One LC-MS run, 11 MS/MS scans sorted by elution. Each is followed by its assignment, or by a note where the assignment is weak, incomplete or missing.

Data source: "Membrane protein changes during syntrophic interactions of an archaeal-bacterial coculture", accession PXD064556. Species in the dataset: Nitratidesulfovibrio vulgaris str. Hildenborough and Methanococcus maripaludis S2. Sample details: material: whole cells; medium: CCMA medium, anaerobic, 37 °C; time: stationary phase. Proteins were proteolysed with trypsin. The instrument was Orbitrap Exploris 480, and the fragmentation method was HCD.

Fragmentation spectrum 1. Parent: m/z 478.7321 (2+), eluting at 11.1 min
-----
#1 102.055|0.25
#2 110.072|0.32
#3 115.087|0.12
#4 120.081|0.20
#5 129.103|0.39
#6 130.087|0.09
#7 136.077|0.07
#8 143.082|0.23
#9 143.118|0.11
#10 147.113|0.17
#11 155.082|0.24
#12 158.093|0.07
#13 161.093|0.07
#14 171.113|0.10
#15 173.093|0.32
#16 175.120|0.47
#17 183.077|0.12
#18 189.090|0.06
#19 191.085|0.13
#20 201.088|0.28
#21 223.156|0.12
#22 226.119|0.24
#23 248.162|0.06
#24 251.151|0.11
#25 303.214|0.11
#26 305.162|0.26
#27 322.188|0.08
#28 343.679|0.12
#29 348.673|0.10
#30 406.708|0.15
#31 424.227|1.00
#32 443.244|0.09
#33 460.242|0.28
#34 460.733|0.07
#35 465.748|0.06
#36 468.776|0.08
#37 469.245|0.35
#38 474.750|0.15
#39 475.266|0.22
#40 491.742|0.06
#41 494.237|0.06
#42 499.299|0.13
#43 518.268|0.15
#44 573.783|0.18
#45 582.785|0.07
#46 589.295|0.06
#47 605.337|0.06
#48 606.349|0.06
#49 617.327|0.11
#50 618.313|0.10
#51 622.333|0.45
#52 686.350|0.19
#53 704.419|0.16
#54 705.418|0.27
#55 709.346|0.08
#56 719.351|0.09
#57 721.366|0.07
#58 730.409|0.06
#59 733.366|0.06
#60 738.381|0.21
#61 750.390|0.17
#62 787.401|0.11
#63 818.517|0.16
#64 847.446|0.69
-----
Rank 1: none found

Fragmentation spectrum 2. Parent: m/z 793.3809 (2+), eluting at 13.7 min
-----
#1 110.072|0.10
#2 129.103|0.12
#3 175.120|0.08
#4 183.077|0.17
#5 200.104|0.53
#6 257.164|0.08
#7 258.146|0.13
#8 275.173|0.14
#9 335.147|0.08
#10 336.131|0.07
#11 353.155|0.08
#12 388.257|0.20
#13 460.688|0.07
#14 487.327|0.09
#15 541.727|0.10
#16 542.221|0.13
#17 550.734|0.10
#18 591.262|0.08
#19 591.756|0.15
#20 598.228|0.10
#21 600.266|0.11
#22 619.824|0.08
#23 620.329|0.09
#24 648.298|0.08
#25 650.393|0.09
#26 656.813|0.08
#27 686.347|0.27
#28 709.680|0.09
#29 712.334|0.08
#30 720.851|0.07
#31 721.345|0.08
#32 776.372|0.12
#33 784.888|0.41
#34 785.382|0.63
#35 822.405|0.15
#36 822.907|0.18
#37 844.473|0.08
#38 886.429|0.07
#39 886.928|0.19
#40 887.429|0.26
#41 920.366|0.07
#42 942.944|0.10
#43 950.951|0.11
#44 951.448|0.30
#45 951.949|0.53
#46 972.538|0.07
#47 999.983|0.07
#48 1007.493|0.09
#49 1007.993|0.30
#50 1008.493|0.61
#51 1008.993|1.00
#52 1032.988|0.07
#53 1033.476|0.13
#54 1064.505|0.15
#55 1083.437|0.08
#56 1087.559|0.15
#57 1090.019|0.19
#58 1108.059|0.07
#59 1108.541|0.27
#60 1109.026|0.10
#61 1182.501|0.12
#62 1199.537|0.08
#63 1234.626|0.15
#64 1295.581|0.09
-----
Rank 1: not identified

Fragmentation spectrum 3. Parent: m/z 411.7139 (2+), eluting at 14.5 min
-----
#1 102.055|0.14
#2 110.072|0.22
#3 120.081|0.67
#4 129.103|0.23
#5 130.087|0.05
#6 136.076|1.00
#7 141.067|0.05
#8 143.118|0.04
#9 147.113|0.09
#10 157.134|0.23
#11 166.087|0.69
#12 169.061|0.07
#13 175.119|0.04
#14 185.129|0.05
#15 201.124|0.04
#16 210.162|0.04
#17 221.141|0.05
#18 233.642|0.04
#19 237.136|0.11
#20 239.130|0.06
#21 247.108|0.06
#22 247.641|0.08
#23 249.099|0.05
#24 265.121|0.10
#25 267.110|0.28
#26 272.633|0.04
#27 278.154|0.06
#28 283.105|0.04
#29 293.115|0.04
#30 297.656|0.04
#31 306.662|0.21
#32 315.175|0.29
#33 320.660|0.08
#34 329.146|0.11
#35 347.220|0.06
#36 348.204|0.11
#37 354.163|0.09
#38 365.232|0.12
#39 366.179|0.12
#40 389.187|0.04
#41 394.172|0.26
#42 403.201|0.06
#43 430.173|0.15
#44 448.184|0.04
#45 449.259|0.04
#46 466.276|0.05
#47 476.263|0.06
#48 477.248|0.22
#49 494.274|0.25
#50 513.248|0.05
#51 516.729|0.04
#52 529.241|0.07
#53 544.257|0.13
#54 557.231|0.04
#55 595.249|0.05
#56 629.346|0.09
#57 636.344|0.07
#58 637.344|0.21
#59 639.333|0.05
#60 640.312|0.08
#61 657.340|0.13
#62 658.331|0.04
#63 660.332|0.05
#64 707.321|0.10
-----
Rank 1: unassigned

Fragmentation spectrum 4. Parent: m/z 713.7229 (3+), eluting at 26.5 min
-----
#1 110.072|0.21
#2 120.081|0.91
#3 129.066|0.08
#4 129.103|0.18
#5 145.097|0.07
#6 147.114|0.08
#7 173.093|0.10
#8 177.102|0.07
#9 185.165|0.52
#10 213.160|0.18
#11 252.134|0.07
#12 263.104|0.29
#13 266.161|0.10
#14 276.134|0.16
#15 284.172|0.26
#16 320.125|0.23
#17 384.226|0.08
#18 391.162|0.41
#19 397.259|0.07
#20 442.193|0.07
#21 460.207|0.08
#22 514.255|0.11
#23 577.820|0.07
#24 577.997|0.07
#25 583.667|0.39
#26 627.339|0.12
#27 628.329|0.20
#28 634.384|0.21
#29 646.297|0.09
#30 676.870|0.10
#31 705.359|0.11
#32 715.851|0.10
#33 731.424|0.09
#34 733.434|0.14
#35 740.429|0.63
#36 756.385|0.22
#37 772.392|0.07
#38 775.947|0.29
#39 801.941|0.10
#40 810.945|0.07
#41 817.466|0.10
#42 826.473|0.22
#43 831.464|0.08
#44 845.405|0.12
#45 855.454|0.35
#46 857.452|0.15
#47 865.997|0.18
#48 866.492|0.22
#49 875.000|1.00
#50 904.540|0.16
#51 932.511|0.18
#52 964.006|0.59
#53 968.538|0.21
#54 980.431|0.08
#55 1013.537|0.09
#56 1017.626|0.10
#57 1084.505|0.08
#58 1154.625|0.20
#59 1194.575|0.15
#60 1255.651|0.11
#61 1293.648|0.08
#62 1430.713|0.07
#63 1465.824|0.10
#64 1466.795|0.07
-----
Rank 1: AGFDPTAPDLHLGHTVLIHK
Probability correct: 99%
Could also be: -
Explained intensity: 58% | Protein: Tyrosine--tRNA ligase (tyrS, Q72DH6) | Order not fixed by the main ion series: A1-G2, P8-D9, L10-H11, G13-L17
Fragment matches: 147.114 -> y1; 284.172 -> y2; 397.259 -> y3; 904.540 -> y8; 1017.626 -> y9; 634.384 -> y11^2; 740.429 -> y13^2; 775.947 -> y14^2; 826.473 -> y15^2; 875.000 -> y16^2; 932.511 -> y17^2; 129.066 -> b2; 276.134 -> b3; 391.162 -> b4; 129.103 -> y1-H2O; 266.161 -> y2-H2O; 731.424 -> y13-H2O^2; 817.466 -> y15-H2O^2; 865.997 -> y16-H2O^2; 866.492 -> y16-NH3^2; 185.165 -> internal VL-CO; 213.160 -> internal VL; 263.104 -> internal FD; 320.125 -> internal GFD; 110.072 -> immonium H; 120.081 -> immonium F
Probable co-eluting peptide: TATGEIVEIAHMR/2 at m/z 714.37, with 173.093 -> b2; 460.207 -> b5; 514.255 -> y4; 627.339 -> y5; 756.385 -> y6; 855.454 -> y7; 968.538 -> y8; 1255.651 -> y11

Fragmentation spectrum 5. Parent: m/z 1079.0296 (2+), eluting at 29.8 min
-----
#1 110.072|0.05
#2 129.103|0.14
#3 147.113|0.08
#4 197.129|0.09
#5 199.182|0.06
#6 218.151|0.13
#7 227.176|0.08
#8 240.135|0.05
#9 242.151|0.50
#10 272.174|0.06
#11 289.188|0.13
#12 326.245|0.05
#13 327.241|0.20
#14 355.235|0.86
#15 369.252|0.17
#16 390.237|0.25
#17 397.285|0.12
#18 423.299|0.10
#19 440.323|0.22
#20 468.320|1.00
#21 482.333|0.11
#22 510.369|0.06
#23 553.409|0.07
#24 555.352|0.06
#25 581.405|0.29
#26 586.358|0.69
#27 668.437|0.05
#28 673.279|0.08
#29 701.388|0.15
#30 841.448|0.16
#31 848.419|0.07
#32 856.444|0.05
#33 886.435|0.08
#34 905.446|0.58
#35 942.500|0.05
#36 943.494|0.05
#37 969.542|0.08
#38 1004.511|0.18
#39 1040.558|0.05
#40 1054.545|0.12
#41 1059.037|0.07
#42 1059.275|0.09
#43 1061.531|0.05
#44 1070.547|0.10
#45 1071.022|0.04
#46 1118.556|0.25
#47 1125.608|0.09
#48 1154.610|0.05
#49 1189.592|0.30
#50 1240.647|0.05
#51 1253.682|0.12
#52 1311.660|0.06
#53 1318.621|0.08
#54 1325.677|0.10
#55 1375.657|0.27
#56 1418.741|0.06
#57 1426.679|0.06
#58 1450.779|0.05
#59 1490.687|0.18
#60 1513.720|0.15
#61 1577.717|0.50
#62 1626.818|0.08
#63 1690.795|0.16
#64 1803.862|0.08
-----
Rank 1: no reliable match
Several fragments fit a peptide of similar m/z: AAVILISDGEANVGM[Oxidation]DPVTAAK/2 at m/z 1079.56, with 147.113 -> y1; 218.151 -> y2; 242.151 -> b3; 289.188 -> y3; 355.235 -> b4; 390.237 -> y4; 468.320 -> b5; 581.405 -> b6; 586.358 -> y6; 668.437 -> b7; 701.388 -> y7; 848.419 -> y8; 905.446 -> y9; 1004.511 -> y10; 1040.558 -> b11; 1118.556 -> y11; 1154.610 -> b12; 1189.592 -> y12; 1375.657 -> y14; 1490.687 -> y15; 1577.717 -> y16; 1690.795 -> y17

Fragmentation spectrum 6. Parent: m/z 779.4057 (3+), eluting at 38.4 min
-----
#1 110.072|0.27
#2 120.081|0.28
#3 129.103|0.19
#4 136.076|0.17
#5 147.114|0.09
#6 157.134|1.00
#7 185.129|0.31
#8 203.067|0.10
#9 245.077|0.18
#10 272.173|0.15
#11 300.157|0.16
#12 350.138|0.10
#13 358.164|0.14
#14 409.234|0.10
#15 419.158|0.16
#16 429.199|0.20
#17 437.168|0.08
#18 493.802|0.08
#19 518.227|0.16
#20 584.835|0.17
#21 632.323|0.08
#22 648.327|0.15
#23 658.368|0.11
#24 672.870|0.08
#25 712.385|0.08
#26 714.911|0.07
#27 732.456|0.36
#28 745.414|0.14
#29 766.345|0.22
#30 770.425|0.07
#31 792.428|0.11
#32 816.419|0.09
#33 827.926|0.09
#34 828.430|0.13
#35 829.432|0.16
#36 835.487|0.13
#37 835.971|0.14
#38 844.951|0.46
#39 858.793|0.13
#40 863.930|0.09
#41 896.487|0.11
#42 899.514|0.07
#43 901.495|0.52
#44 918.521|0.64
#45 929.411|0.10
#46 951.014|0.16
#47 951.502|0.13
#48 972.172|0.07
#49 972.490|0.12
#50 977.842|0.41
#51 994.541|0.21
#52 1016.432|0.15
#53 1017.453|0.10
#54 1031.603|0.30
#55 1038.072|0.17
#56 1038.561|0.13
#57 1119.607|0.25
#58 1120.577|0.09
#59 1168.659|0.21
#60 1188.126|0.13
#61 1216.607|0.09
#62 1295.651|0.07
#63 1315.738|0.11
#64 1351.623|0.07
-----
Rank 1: unknown
Several fragments fit a peptide of similar m/z: SDFSVIGTWKDDIKIDAEAVK/3 at m/z 779.74, with 147.114 -> y1; 203.067 -> b2; 350.138 -> b3; 437.168 -> b4; 632.323 -> y6; 745.414 -> y7; 1351.623 -> b12

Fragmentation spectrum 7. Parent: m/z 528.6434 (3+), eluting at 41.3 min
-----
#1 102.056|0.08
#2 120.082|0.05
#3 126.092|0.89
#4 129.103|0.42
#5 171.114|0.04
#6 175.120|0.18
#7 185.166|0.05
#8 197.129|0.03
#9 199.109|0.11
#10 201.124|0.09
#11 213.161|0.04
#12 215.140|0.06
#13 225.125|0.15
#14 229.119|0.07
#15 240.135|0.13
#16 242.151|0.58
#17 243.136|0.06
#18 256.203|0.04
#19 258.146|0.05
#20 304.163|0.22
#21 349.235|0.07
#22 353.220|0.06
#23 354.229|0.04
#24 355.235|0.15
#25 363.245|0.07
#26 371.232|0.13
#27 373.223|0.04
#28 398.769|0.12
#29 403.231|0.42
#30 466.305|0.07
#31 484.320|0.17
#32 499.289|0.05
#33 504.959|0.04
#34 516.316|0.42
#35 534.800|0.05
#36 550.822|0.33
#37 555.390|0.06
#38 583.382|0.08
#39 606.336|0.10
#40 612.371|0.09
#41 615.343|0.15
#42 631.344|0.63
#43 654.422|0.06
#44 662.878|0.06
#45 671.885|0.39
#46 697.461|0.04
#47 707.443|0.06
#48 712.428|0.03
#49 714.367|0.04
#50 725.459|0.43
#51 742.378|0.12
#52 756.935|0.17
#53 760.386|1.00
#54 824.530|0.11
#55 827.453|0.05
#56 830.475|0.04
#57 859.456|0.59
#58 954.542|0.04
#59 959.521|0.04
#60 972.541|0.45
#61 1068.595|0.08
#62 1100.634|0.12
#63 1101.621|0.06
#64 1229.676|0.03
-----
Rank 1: AK[Acetyl]LEKLVEDLVER
Probability correct: 99%
Could also be: -
Explained intensity: 84% | Protein: Chaperone protein DnaK (dnaK, Q72DW8) | Order not fixed by the main ion series: none
Fragment matches: 175.120 -> y1; 304.163 -> y2; 403.231 -> y3; 516.316 -> y4; 631.344 -> y5; 760.386 -> y6; 859.456 -> y7; 972.541 -> y8; 1100.634 -> y9; 550.822 -> y9^2; 1229.676 -> y10; 615.343 -> y10^2; 671.885 -> y11^2; 756.935 -> y12^2; 504.959 -> y12^3; 242.151 -> b2; 355.235 -> b3; 612.371 -> b5; 725.459 -> b6; 824.530 -> b7; 1068.595 -> b9; 534.800 -> b9^2; 499.289 -> y4-NH3; 742.378 -> y6-H2O; 606.336 -> y10-H2O^2; 662.878 -> y11-H2O^2; 225.125 -> b2-NH3; 707.443 -> b6-H2O; 354.229 -> b6-H2O^2; 697.461 -> a6; 185.166 -> internal LV-CO; 201.124 -> internal VE-CO; 213.161 -> internal LV; 215.140 -> internal LE-CO; 229.119 -> internal VE; 240.135 -> internal EK-H2O; 243.136 -> internal LE; 258.146 -> internal EK; 353.220 -> internal LEK-H2O; 371.232 -> internal LEK; 102.056 -> immonium E; 126.092 -> immonium K(ac)-NH3

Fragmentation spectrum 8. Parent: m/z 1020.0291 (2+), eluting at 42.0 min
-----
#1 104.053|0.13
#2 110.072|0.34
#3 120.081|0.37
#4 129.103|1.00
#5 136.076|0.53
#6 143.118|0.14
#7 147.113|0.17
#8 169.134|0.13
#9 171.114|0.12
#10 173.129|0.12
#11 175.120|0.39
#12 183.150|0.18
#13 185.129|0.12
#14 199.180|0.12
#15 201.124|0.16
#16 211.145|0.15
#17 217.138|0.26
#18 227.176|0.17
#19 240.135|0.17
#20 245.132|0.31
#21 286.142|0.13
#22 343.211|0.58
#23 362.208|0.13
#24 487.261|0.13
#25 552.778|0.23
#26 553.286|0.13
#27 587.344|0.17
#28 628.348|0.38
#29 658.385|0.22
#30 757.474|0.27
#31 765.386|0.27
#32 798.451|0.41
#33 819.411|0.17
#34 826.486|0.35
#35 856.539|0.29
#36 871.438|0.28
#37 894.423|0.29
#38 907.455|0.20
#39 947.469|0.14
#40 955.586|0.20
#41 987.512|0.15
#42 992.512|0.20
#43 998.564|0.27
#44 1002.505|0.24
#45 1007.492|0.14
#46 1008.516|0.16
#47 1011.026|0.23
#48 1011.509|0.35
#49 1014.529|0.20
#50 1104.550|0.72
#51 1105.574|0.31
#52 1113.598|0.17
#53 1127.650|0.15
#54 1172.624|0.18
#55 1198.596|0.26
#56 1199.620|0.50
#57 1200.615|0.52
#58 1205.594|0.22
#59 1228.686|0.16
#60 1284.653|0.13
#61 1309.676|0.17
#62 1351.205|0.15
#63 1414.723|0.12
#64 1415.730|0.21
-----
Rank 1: unidentified

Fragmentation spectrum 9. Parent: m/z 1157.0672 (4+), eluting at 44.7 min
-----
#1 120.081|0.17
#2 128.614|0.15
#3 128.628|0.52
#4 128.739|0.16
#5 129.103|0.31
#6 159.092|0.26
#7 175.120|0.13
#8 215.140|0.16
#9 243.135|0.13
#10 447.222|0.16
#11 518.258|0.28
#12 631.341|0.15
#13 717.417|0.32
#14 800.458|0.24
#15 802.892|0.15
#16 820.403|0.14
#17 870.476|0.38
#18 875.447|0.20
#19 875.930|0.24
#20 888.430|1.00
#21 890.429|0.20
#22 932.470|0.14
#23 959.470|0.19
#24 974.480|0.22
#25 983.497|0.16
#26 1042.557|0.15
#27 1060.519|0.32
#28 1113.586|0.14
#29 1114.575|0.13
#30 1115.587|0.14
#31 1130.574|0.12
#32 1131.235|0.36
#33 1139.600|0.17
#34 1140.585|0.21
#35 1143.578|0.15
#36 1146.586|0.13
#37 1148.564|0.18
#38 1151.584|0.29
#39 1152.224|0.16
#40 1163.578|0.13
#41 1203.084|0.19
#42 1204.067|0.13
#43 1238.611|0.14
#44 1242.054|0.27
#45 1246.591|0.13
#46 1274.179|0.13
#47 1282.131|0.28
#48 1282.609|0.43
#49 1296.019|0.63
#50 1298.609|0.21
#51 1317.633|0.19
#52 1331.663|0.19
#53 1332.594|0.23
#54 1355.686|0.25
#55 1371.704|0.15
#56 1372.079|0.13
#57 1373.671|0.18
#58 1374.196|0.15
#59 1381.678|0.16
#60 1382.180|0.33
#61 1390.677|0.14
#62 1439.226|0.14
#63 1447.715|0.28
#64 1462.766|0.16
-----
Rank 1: no peptide assigned

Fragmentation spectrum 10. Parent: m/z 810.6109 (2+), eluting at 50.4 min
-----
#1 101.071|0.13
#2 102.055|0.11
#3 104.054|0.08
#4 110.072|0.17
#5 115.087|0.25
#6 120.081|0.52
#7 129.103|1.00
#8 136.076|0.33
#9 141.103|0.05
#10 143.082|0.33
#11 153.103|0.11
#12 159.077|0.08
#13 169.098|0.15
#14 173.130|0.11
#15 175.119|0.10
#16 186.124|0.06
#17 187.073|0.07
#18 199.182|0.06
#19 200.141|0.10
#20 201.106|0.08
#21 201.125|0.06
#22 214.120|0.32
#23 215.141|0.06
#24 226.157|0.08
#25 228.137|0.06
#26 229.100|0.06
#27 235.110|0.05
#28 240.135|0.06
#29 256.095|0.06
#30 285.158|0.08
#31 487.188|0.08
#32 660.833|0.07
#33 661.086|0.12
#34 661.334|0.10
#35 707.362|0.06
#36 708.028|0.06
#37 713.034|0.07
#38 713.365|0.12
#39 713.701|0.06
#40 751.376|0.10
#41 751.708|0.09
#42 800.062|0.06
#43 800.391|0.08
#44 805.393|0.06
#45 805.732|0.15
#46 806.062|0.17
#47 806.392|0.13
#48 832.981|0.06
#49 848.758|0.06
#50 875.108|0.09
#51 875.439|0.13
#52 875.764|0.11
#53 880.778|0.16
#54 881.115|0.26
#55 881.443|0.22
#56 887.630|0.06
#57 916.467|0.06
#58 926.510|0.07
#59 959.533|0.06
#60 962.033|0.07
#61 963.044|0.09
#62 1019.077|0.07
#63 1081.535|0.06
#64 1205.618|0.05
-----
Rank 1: none found

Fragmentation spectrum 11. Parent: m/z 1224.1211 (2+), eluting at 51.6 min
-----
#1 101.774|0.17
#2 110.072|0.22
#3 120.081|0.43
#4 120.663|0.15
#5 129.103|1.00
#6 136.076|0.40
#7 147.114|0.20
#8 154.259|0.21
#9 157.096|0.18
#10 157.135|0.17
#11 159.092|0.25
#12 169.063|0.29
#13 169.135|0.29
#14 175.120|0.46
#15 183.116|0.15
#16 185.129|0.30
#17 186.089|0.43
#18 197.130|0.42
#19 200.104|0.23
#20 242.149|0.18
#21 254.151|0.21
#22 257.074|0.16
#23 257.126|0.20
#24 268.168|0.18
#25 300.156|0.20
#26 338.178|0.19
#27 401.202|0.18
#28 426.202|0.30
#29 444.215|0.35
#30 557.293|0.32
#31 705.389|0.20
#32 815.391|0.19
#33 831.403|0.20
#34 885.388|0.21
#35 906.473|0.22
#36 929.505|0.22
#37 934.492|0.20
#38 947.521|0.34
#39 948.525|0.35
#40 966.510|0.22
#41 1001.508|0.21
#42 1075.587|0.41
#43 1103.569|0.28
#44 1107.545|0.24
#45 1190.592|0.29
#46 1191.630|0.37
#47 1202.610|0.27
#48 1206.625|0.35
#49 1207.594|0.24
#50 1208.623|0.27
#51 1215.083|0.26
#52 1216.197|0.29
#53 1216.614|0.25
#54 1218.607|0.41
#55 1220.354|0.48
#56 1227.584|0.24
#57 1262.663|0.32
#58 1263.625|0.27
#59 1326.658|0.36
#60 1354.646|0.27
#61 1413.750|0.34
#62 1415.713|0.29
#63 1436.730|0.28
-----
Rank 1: unknown